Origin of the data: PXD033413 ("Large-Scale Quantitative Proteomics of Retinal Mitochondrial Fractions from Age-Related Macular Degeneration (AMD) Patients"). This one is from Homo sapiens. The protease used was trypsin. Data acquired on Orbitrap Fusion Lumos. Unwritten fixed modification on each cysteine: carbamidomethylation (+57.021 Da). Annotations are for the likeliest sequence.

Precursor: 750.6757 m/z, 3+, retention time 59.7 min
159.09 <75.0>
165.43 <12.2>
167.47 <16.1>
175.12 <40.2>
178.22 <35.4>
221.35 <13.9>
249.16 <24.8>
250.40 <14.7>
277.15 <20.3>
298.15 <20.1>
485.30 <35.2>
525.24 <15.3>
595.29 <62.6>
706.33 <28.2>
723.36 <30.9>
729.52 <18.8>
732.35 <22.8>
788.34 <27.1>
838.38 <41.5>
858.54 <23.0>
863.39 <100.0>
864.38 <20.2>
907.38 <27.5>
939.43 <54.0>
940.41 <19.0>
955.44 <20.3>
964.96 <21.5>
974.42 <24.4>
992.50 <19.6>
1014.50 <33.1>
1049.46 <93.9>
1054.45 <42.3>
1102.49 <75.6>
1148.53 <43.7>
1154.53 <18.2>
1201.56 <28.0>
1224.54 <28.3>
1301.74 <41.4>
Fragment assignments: 175.12: y1+, 595.29: y5+, 298.15: y5++, 723.36: y6+, 838.38: y7+, 939.43: y8+, 1102.49: y9+, 1201.56: y10+, 863.39: b7+, 1049.46: b8+, 525.24: b8++, 1148.53: b9+, 706.33: y6-NH3+, 159.09: immonium W
Putative peptide: VSREDFEWVYTDQPHADR
Confidence: probable
Chemical formula: C99H140N28O33 | Monoisotopic mass: 2249.0138 Da | Explained intensity: 55% | Source protein: Sphingolipid delta(4)-desaturase DES1 (DEGS1, O15121) | Residues: 5-22 | Taxon: Homo sapiens | Residues whose order the peaks leave open: V1-E7, P14-D17